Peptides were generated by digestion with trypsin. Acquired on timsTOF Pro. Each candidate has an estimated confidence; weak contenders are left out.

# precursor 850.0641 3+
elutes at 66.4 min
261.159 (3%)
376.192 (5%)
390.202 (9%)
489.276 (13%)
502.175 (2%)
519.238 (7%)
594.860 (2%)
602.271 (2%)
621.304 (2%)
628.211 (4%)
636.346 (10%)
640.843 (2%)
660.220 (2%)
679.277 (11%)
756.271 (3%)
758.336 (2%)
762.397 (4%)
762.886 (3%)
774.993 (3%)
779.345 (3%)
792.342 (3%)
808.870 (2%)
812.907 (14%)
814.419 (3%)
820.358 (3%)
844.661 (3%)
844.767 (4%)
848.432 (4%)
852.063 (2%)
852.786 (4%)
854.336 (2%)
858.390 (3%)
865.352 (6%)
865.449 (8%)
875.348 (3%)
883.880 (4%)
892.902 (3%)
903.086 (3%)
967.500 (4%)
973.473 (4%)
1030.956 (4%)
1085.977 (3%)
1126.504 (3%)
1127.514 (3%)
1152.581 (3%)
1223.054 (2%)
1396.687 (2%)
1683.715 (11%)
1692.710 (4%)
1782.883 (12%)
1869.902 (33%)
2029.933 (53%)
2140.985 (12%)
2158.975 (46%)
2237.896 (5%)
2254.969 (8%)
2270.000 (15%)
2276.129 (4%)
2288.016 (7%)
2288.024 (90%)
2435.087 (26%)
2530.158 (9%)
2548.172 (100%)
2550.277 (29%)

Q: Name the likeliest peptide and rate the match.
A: LFEEC[Carbamidomethyl]SSATQDKWTTQFIGGSR (0.99)

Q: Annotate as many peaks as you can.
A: 261.159: b2, 376.192: y4, 390.202: b3, 489.276: y5, 519.238: b4, 636.346: y6, 640.843: y11^2+, 679.277: b5, 812.907: y14^2+, 848.432: y15^2+, 865.449: y8, 883.880: b15-H2O^2+, 892.902: b15^2+, 1152.581: y10, 1683.715: b14, 1782.883: y16, 1869.902: y17, 2029.933: y18, 2140.985: y19-H2O, 2158.975: y19, 2270.000: b20-NH3, 2288.024: y20, 2435.087: y21, 2548.172: precursor

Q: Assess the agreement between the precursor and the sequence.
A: The deviation from the calculated m/z of 850.0639 is +0.2 ppm.

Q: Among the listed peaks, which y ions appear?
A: y4, y5, y6, y8, y10, y11, y14, y15, y16, y17, y18, y19, y20 and y21.

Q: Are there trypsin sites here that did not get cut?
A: 1 found, after K12.